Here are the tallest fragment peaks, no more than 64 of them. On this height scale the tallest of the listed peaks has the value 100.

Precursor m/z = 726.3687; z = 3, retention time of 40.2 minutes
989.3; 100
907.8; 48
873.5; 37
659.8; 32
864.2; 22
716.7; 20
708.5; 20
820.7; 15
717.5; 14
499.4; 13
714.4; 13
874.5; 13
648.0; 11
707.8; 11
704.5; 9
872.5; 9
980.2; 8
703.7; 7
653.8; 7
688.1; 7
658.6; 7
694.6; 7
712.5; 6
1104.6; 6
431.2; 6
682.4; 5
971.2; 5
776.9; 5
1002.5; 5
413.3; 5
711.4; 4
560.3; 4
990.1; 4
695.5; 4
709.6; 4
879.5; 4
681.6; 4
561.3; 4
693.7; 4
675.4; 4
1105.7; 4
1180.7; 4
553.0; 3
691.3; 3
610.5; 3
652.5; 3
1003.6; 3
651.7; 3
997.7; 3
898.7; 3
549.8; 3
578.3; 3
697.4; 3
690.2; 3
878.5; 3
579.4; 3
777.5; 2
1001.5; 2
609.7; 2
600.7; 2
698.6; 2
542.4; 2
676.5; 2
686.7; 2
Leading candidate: SLYSSSEEPVTPPSNVKVEK
ID confidence: 0.99
Mods: none | Calculated mass: 2176.0899 Da | Precursor error: -2.6 ppm | Cleavages seen: 9 of 19 | Protein: Cell surface protein cwp19 (cwp19, Q183K2) | Location: 384-403
Ions assigned: 499.4 is y9++, 549.8 is y10++, 648.0 is y12++, 659.8 is y18+++, 712.5 is y13++, 716.7 is y6, 820.7 is y15++, 864.2 is y16++, 907.8 is y17++, 980.2 is y18-H2O++ or b9, 989.3 is y18++, 997.7 is y9

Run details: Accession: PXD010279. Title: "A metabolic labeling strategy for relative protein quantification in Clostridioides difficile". Species sampled: Clostridioides difficile 630. The sample: strain: 630Δerm; material: cells; extract: cytosolic protein fraction; medium: brain heart infusion (BHI) complex medium; time: early stationary phase; internal standard: 15N-labelled cells grown on 15N-CDCM. Proteolysis was carried out with trypsin. Instrument: LTQ Orbitrap Velos, CID. Fragment tolerance: 0.5 m/z.